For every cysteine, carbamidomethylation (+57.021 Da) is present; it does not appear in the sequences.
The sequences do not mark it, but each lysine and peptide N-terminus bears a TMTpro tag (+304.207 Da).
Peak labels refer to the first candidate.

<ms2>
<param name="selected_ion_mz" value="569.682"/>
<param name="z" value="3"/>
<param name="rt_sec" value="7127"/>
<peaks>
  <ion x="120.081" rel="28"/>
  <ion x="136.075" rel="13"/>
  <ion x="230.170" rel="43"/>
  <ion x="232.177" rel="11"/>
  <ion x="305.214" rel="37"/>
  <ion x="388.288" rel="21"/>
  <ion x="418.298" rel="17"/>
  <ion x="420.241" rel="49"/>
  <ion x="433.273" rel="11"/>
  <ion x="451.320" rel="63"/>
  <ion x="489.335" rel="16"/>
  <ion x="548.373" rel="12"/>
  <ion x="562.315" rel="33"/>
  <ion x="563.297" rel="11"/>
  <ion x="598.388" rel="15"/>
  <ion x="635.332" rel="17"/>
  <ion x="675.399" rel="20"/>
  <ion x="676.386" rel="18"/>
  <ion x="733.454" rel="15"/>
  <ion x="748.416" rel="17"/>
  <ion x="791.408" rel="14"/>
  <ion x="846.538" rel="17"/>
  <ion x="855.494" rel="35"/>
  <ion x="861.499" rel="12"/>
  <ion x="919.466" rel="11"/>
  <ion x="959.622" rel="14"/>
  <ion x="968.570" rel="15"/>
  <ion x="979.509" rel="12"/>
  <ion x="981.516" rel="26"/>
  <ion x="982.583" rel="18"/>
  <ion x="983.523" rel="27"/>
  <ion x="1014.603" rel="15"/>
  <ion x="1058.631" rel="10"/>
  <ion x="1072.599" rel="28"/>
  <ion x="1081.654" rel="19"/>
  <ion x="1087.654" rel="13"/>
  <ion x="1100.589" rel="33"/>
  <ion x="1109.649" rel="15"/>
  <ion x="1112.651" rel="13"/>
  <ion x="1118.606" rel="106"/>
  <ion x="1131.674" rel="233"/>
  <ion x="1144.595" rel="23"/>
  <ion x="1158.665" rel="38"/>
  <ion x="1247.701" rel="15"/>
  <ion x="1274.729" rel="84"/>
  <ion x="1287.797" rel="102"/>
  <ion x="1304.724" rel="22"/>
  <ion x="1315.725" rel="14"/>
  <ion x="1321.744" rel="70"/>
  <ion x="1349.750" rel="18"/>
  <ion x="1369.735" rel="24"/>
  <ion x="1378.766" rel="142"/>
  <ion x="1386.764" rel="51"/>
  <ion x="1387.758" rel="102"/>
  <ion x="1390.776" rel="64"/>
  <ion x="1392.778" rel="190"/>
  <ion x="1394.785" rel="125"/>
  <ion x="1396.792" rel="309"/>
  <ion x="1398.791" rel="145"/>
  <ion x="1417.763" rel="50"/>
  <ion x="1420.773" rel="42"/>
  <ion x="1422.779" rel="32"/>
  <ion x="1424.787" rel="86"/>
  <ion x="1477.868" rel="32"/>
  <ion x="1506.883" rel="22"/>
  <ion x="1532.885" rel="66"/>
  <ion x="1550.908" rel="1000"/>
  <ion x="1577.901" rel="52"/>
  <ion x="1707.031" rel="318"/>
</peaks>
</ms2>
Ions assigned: none
Top candidate: unknown

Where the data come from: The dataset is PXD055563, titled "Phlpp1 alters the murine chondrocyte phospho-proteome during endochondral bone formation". The biological material was derived from Mus musculus. Sample conditions: material: chondrocytes; extract: total protein (unenriched); fraction: 08. The protease here was trypsin. The peptides were measured on Orbitrap Fusion Lumos.